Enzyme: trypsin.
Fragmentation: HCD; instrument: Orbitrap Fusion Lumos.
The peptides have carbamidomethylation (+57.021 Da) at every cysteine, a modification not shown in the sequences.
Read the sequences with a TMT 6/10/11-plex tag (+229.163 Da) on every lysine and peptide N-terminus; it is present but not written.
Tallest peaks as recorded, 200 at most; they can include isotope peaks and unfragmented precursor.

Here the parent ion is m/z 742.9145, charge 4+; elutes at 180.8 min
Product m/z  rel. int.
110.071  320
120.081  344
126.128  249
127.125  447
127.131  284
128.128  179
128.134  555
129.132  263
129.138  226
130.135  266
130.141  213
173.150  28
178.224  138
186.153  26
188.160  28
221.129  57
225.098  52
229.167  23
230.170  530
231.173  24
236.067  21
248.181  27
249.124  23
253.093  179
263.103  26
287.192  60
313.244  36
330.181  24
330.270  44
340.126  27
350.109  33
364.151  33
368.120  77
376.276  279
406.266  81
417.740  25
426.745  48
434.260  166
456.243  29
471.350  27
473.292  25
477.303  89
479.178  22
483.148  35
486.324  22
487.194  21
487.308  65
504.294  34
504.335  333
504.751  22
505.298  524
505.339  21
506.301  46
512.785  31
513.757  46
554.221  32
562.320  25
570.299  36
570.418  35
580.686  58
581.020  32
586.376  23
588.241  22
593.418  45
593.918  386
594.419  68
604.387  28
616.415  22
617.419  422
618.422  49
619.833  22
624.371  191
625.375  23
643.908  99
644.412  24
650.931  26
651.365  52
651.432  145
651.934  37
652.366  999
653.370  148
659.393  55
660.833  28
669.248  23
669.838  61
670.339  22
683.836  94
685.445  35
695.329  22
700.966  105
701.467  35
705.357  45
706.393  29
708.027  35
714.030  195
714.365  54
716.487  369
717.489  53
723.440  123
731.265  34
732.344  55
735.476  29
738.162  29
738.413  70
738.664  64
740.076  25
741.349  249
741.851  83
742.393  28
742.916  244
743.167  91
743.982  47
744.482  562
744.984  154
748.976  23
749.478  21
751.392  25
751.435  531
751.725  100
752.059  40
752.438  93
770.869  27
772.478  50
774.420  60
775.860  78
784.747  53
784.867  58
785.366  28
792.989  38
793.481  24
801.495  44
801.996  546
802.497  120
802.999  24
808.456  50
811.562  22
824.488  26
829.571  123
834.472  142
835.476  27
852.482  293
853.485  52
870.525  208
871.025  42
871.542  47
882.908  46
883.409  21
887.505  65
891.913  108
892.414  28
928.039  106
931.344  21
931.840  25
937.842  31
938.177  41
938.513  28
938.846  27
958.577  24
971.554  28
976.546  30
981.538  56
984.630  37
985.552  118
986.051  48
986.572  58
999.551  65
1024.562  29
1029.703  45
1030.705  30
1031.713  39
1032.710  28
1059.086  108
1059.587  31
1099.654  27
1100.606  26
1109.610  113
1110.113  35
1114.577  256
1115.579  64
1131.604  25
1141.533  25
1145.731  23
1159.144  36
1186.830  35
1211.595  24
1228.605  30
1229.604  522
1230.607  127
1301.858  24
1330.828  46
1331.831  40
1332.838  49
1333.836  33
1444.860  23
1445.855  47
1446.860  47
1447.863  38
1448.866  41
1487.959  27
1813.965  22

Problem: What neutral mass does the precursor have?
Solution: It is 2967.629 Da, since (m/z − 1.00728) × 4 gives that value.

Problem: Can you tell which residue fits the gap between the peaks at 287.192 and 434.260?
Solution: The residue mass of phenylalanine (F) is 147.068, which matches the gap of 147.068.

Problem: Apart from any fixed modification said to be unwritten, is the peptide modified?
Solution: No, none to report.

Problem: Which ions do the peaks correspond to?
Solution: 376.276 y1+ +K | 504.335 y2+ +Q | 617.419 y3+ +I | 716.487 y4+ +V | 829.571 y5+ +I | 1186.830 y6+ +K | 593.918 y6++ | 1301.858 y7+ +D | 651.432 y7++ | 700.966 y8++ +V | 1487.959 y9+ +S | 801.996 y10++ +D | 870.525 y11++ +H | 580.686 y11+++ | 928.039 y12++ +D | 985.552 y13++ +D | 1059.086 y14++ +F | 706.393 y14+++ | 1109.610 y15++ +T | 740.076 y15+++ | 1159.144 y16++ +V | 287.192 b1+ +G | 434.260 b2+ +F | 505.298 b3+ +A | 652.366 b4+ +F | 751.435 b5+ +V | 852.482 b6+ +T | 999.551 b7+ +F | 1114.577 b8+ +D | 1229.604 b9+ +D | 683.836 b10++ +H | 784.867 b12++ +DS | 891.913 b14++ +VD | 714.030 b15+++ +K | 751.725 b16+++ +I | 784.747 b17+++ +V | 486.324 y2-H2O+ | 487.308 y2-NH3+ | 735.476 y9-H2O++ | 792.989 y10-H2O++ | 793.481 y10-NH3++ | 976.546 y13-H2O++ | 1100.606 y15-H2O++ | 834.472 b6-H2O+ | 981.538 b7-H2O+ | 1211.595 b9-H2O+ | 732.344 b11-H2O++ | 775.860 b12-H2O++ | 882.908 b14-H2O++ | 406.266 a2+ | 477.303 a3+ | 624.371 a4+ | 723.440 a5+ | 824.488 a6+ | 971.554 a7+ | 738.413 parent-H2O++++ | 738.664 parent-NH3++++ | 742.916 parent++++ | 221.129 int. TF-CO | 225.098 int. DH-CO | 249.124 int. TF | 253.093 int. DH | 263.103 int. FD | 340.126 int. HDS | 364.151 int. TFD | 368.120 int. DDH | 471.350 int. KI | 473.292 int. DK | 479.178 int. TFDD | 483.148 int. DDHD | 570.418 int. KIV | 586.376 int. DKI | 659.393 int. SVDK | 685.445 int. VDKI | 110.071 imm(H) | 120.081 imm(F) | 230.170 intact tag | 126.128 tag reporter | 127.125 tag reporter | 127.131 tag reporter | 128.128 tag reporter | 128.134 tag reporter | 129.132 tag reporter | 129.138 tag reporter | 130.135 tag reporter | 130.141 tag reporter | 231.173 intact tag isotope | 505.339 y2+ isotope | 506.301 b3+ isotope | 581.020 y11+++ isotope | 594.419 y6++ isotope | 618.422 y3+ isotope | 625.375 a4+ isotope | 651.934 y7++ isotope | 653.370 b4+ isotope | 701.467 y8++ isotope | 714.365 b15+++ isotope | 717.489 y4+ isotope | 743.167 parent++++ isotope | 752.059 b16+++ isotope | 752.438 b5+ isotope | 785.366 b12++ isotope | 802.497 y10++ isotope | 802.999 y10++ 2nd isotope | 835.476 b6-H2O+ isotope | 853.485 b6+ isotope | 871.025 y11++ isotope | 883.409 b14-H2O++ isotope | 892.414 b14++ isotope | 986.051 y13++ isotope | 1059.587 y14++ isotope | 1110.113 y15++ isotope | 1115.579 b8+ isotope | 1230.607 b9+ isotope

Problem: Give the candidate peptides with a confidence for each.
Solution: GFAFVTFDDHDSVDKIVIQK - 0.99

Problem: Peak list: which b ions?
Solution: b1, b2, b3, b4, b5, b6, b7, b8, b9, b10, b12, b14, b15, b16 and b17.

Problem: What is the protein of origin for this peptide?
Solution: Heterogeneous nuclear ribonucleoprotein A1 (Hnrnpa1, P49312), residues 147 to 166; the same sequence is also encoded elsewhere (other genes: 1).